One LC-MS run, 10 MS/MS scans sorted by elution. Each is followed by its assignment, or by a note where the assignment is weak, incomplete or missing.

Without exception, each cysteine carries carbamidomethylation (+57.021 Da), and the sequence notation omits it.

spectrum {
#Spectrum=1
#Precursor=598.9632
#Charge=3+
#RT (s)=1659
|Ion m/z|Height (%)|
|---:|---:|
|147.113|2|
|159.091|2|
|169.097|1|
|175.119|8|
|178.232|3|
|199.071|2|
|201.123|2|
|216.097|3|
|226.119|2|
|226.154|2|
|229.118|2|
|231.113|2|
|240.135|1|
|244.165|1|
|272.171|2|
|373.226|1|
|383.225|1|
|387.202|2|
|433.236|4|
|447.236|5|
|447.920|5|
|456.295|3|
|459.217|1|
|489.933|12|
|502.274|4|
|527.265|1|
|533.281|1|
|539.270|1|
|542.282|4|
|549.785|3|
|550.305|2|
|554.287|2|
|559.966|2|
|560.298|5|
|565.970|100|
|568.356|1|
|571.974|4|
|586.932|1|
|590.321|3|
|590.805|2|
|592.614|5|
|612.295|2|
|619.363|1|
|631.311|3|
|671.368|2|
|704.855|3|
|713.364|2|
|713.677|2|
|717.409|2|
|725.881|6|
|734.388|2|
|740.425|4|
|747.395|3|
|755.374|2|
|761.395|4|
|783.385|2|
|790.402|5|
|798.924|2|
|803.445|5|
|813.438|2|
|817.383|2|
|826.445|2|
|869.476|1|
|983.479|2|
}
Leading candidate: VEGS(ph)PRREPSYPALR with an M+1 precursor - 0.99
Matched intensity: 53%
Organism: Mus musculus
Neutral mass: 1793.868 Da (M+1 peak)
Fragment matches: int PA at 169.097; y1 at 175.119; a2 at 201.123; b2 at 229.118; b8-H3PO4²⁺ at 447.236; y4 at 456.295; b10-H3PO4²⁺ at 539.270; p-H3PO4³⁺ at 565.970; y5 at 619.363; y11²⁺ at 671.368; b13-H3PO4²⁺ at 704.855; y13-H3PO4²⁺ at 734.388; b14-H3PO4²⁺ at 761.395; y13²⁺ at 783.385; y14-H3PO4²⁺ at 798.924; y7 at 803.445

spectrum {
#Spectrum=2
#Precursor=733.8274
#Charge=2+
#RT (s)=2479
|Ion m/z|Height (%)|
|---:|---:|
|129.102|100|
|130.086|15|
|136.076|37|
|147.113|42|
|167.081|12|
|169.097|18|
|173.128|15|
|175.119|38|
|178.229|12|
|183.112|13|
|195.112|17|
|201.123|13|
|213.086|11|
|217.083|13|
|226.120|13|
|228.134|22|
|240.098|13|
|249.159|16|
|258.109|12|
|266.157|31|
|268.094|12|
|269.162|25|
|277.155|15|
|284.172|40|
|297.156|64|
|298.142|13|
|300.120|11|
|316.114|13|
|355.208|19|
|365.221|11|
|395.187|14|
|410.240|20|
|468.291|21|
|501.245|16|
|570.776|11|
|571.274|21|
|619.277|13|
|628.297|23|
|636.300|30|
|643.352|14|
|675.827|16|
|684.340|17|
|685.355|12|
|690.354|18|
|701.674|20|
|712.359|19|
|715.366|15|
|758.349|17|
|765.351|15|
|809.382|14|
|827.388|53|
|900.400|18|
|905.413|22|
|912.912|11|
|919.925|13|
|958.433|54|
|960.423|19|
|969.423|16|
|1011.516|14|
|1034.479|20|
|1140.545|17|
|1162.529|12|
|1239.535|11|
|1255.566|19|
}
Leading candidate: INS(ph)LMDEDIAHK with an M+1 precursor - 0.99
Matched intensity: 40%
Organism: Mus musculus
Neutral mass: 1465.640 Da (M+1 peak)
Fragment matches: y1-H2O at 129.102; y1-NH3 at 130.086; y1 at 147.113; b2 at 228.134; y2 at 284.172; b3-H3PO4 at 297.156; y3 at 355.208; b4-H3PO4 at 410.240; y4 at 468.291; y10-H3PO4²⁺ at 570.776; y10-H3PO4²⁺ isotope at 571.274; p-H3PO4²⁺ at 684.340; y6 at 712.359; y7-H2O at 809.382; y7 at 827.388; y8 at 958.433

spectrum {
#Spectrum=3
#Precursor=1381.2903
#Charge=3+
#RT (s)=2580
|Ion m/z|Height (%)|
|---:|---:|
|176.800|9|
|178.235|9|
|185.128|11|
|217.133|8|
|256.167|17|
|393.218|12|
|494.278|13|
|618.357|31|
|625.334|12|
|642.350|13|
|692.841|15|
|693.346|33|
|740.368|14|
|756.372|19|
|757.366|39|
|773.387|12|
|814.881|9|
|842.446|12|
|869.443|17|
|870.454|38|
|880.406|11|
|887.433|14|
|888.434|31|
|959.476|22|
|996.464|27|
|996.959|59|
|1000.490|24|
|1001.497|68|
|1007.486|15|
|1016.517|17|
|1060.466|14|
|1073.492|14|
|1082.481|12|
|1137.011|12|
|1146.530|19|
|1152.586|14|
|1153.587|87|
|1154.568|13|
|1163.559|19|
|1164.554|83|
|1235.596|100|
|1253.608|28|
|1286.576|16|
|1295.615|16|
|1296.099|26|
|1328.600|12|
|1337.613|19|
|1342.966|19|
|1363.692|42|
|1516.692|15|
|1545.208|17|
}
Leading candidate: LAAAQGQTSQGPTQDGGALETS(ph)PHEDEPRGDEPDVASVSR with an M+1 precursor - 0.20; LAAAQGQTS(ph)QGPTQDGGALETSPHEDEPRGDEPDVASVSR with an M+1 precursor - 0.15; LAAAQGQT(ph)SQGPTQDGGALETSPHEDEPRGDEPDVASVSR with an M+1 precursor - 0.10; LAAAQGQTSQGPT(ph)QDGGALETSPHEDEPRGDEPDVASVSR with an M+1 precursor - 0.05
Neutral mass: 4140.849 Da (M+1 peak)
Fragment matches for the leading candidate: b2 at 185.128; b3 at 256.167; b6-H2O at 494.278; y6 at 618.357; y13²⁺ at 692.841; y13²⁺ isotope at 693.346; y14²⁺ at 757.366; y15²⁺ at 814.881; y9 at 959.476; y18²⁺ at 996.464; y18²⁺ isotope at 996.959

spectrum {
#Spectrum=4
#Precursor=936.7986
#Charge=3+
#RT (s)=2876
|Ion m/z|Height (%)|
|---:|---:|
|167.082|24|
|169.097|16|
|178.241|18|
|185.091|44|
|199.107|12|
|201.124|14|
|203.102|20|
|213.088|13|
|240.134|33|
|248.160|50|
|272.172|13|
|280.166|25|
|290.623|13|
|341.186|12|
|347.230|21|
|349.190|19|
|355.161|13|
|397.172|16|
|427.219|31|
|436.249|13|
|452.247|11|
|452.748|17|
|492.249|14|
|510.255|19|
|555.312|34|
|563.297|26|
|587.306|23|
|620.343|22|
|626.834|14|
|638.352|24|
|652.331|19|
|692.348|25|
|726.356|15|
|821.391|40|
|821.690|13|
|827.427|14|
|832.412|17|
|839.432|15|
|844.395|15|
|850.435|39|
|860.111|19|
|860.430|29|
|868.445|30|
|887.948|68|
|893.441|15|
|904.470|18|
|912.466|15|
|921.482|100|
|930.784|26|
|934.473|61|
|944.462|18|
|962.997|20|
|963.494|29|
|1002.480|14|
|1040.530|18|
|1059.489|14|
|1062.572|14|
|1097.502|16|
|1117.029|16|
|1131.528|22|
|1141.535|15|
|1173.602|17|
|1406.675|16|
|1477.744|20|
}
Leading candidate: ETPSIEKT(ph)PPAVATDQKLEESEVTK with an M+1 precursor - 0.75; ET(ph)PSIEKTPPAVATDQKLEESEVTK with an M+1 precursor - 0.10
Organism: Mus musculus
Neutral mass: 2807.374 Da (M+1 peak)
Fragment matches for the leading candidate: int PS-H2O at 167.082; int PA at 169.097; int PS at 185.091; int TP at 199.107; int SI at 201.124; a2 at 203.102; b2-H2O at 213.088; y2 at 248.160; y3 at 347.230; b4-H2O at 397.172; int PSIE at 427.219; b5-H2O at 510.255; int PSIEK at 555.312; y10-NH3²⁺ at 587.306; y6 at 692.348; y7 at 821.391; b8-H3PO4 at 868.445; y24³⁺ at 893.441; y17²⁺ at 921.482; p-NH3³⁺ at 930.784; y8 at 934.473; y18-H3PO4²⁺ at 962.997; y18-H3PO4²⁺ isotope at 963.494; y9 at 1062.572; y10-NH3 at 1173.602; y13 at 1477.744

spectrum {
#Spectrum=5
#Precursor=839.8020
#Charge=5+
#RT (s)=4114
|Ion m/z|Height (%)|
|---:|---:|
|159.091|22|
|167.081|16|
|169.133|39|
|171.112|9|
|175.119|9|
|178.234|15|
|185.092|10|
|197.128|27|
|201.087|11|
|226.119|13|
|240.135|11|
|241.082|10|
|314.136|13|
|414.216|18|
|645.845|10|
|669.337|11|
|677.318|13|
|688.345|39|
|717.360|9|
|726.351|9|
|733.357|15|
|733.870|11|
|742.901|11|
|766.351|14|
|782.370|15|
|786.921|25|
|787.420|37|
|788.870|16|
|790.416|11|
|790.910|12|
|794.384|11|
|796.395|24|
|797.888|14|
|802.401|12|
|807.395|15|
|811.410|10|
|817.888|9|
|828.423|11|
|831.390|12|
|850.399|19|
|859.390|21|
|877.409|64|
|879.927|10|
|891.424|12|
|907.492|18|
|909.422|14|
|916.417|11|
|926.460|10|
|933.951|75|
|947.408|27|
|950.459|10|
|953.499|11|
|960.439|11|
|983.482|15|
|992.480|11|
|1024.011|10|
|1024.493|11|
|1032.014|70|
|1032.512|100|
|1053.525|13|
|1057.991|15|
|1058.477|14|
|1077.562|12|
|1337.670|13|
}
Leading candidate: EEKPEVQS(ph)PVKAEWPSETPVLCQQCGGRPGVTFTSAK with an M+1 precursor - 0.90
Matched intensity: 47%
Organism: Mus musculus
Neutral mass: 4193.974 Da (M+1 peak)
Fragment matches: imm(W) at 159.091; b3-H2O²⁺ at 185.092; b2-H2O at 241.082; int PSE at 314.136; y13²⁺ at 669.337; y19³⁺ at 688.345; b13-H3PO4²⁺ at 717.360; y14²⁺ at 733.357; b13²⁺ at 766.351; y15-NH3²⁺ at 788.870; b14-H2O²⁺ at 850.399; b14²⁺ at 859.390; y16²⁺ at 877.409; y9 at 907.492; b8-H3PO4 at 909.422; y17²⁺ at 933.951; y18²⁺ at 983.482; y19²⁺ at 1032.014; y19²⁺ isotope at 1032.512; y13 at 1337.670

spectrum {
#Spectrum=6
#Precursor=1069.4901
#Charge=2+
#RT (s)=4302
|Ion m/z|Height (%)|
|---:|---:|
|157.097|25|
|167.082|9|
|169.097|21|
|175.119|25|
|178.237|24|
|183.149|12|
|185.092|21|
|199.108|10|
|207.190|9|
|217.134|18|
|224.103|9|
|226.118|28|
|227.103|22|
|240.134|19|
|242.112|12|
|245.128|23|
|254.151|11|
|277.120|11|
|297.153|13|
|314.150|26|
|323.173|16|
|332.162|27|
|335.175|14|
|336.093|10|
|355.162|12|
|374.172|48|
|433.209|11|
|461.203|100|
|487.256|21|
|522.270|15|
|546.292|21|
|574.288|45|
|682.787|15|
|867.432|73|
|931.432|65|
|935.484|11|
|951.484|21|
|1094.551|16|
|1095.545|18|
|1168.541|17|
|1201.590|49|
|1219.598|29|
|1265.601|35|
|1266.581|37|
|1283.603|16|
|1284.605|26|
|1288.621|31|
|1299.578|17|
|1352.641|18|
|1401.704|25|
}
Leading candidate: SPFEIIS(ph)PPASPPEM(ox)TGQR with an M+1 precursor - 0.75; SPFEIISPPAS(ph)PPEM(ox)TGQR with an M+1 precursor - 0.15
Organism: Mus musculus
Neutral mass: 2136.966 Da (M+1 peak)
Fragment matches for the leading candidate: a2 at 157.097; b2-H2O at 167.082; y1 at 175.119; b2 at 185.092; b3-H2O at 314.150; b3 at 332.162; int PFE at 374.172; a4 at 433.209; b4 at 461.203; int PFEI at 487.256; a5 at 546.292; b5 at 574.288; y8-CH4SO at 867.432; y8 at 931.432; y11-H2O at 1168.541; y12-H2O at 1265.601; y12-NH3 at 1266.581; y12 at 1283.603; y12 isotope at 1284.605

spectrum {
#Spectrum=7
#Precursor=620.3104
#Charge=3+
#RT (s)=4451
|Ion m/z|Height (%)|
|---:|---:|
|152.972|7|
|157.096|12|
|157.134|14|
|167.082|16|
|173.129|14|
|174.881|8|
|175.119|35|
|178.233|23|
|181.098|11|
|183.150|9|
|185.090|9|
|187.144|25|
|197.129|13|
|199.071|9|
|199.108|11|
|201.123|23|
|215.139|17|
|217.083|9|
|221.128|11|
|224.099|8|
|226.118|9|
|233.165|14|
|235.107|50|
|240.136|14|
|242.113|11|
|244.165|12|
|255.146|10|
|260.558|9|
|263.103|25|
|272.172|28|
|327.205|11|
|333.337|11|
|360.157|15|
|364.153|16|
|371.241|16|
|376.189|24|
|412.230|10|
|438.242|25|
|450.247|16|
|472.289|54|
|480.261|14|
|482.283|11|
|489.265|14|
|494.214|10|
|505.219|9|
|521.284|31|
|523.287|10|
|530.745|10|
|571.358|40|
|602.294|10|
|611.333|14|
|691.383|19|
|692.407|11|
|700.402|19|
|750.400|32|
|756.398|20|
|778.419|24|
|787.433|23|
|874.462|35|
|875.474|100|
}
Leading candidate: ITFT(ph)PSSGISSEVTVPR with an M+1 precursor - 0.60; ITFTPS(ph)SGISSEVTVPR with an M+1 precursor - 0.20; ITFTPSS(ph)GISSEVTVPR with an M+1 precursor - 0.15
Organism: Mus musculus
Neutral mass: 1857.909 Da (M+1 peak)
Fragment matches for the leading candidate: y1 at 175.119; a2 at 187.144; b2-H2O at 197.129; b2 at 215.139; y2-NH3 at 255.146; y2 at 272.172; y3 at 371.241; y4 at 472.289; y5 at 571.358; y6 at 700.402; y7 at 787.433; y8 at 874.462

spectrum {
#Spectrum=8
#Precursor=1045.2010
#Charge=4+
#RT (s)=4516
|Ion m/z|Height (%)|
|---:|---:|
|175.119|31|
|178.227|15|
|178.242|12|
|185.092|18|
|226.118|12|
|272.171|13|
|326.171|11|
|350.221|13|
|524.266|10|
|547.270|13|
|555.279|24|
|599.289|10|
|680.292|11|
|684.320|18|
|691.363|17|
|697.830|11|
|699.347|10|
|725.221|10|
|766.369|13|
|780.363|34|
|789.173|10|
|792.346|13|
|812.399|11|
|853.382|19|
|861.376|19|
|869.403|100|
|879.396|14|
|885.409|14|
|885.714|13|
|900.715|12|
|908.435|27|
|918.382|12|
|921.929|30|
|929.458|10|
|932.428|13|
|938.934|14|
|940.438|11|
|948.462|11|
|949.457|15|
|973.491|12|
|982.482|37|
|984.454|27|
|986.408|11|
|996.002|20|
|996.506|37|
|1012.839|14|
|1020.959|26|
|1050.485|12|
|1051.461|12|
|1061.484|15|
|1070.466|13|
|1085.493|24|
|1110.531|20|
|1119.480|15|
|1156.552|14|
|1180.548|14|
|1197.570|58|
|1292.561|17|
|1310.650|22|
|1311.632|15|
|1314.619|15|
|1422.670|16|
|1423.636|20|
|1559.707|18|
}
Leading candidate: S(ph)ASQDRLEDVTTHHPWPCSTS(ph)QDALSQLGQEGWHR with an M+1 precursor - 0.15; S(ph)ASQDRLEDVTTHHPWPCS(ph)TSQDALSQLGQEGWHR with an M+1 precursor - 0.15; SAS(ph)QDRLEDVTTHHPWPCSTS(ph)QDALSQLGQEGWHR with an M+1 precursor - 0.15; SAS(ph)QDRLEDVTTHHPWPCS(ph)TSQDALSQLGQEGWHR with an M+1 precursor - 0.15
Neutral mass: 4176.775 Da (M+1 peak)
Fragment matches for the leading candidate: y1 at 175.119; y9-NH3²⁺ at 547.270; y4 at 555.279; y10²⁺ at 599.289; y5 at 684.320; y12²⁺ at 691.363; b14-H3PO4²⁺ at 780.363; y7 at 869.403; b16-H3PO4²⁺ at 921.929; y8 at 982.482; b9-H3PO4 at 984.454; b18-H3PO4²⁺ at 1050.485; y18²⁺ at 1070.466; y9 at 1110.531; y10-NH3 at 1180.548; y10 at 1197.570; y11 at 1310.650; b13-H3PO4 at 1422.670; b14-H3PO4 at 1559.707

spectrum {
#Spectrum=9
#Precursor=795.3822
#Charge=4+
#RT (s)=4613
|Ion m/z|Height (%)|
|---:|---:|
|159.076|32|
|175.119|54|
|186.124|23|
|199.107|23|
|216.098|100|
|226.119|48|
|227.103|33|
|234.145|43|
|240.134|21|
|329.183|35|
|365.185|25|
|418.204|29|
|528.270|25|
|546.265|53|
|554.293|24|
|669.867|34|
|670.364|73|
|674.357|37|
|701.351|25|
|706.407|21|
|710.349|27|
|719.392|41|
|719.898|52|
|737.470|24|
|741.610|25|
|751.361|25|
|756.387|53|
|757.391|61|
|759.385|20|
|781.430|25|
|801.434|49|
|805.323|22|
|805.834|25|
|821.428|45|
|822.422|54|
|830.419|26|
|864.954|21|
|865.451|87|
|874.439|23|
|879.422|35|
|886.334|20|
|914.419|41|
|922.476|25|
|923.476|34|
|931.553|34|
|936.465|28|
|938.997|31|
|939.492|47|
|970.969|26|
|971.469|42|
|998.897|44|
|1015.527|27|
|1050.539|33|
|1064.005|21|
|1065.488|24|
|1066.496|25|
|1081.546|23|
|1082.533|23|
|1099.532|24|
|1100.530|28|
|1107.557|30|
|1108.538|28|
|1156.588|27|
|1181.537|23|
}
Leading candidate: SAGPQSQLLASVIAEKSRS(ph)PSTES(ph)QLMSK with an M+1 precursor - 0.15; SAGPQSQLLASVIAEKS(ph)RS(ph)PSTESQLMSK with an M+1 precursor - 0.05; SAGPQSQLLASVIAEKSRS(ph)PST(ph)ESQLMSK with an M+1 precursor - 0.05; SAGPQSQLLASVIAEKSRS(ph)PS(ph)TESQLMSK with an M+1 precursor - 0.05
Neutral mass: 3177.500 Da (M+1 peak)
Fragment matches for the leading candidate: b2 at 159.076; b3 at 216.098; int AGP at 226.119; y2 at 234.145; int SQL at 329.183; y3 at 365.185; int PQSQL at 554.293; b22³⁺ at 759.385; y16-H3PO4²⁺ at 914.419; y17-H3PO4²⁺ at 970.969; y17-H3PO4²⁺ isotope at 971.469; y19-H3PO4²⁺ at 1064.005; y20-H3PO4²⁺ at 1099.532

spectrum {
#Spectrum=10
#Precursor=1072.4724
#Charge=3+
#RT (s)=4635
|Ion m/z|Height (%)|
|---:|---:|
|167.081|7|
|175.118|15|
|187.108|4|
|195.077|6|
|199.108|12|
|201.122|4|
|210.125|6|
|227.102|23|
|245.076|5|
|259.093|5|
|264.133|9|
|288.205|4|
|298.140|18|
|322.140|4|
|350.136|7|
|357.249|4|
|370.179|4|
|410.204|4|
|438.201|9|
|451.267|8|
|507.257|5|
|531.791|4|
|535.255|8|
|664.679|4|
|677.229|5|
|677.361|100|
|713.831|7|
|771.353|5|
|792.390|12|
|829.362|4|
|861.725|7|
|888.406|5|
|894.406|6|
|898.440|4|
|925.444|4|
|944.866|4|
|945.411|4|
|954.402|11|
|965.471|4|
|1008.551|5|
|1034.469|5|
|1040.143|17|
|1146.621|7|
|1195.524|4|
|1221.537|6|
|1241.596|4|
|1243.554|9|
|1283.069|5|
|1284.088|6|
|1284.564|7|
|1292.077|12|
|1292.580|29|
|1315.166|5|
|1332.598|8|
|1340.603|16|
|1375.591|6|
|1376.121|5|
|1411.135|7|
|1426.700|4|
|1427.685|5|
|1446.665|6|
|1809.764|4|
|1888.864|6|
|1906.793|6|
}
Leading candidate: PEAAS(ph)PPPSQGQHYFDRFSEDDPEYLR - 0.90
Matched intensity: 55%
Organism: Mus musculus
Neutral mass: 3214.395 Da
Fragment matches: y1 at 175.118; a2 at 199.108; b2 at 227.102; int ED at 245.076; y2 at 288.205; b3 at 298.140; int PPSQ at 410.204; b5-H3PO4 at 438.201; y3 at 451.267; int PPPSQ at 507.257; b6-H3PO4 at 535.255; y5 at 677.361; y11²⁺ at 713.831; y12²⁺ at 771.353; y6 at 792.390; y20²⁺ at 1243.554; y21-H2O²⁺ at 1283.069; y21²⁺ at 1292.077; y21²⁺ isotope at 1292.580; y22²⁺ at 1340.603

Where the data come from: The sample was prepared from Mus musculus. Recorded for this sample: strain: C57; material: sensorimotor cortex homogenate; treatment: monomeric alpha-synuclein (control); time: 3 months post-injection; extract: phosphopeptide enrichment (PolyMAC). Protease: trypsin. Setup: Orbitrap Fusion Lumos, HCD.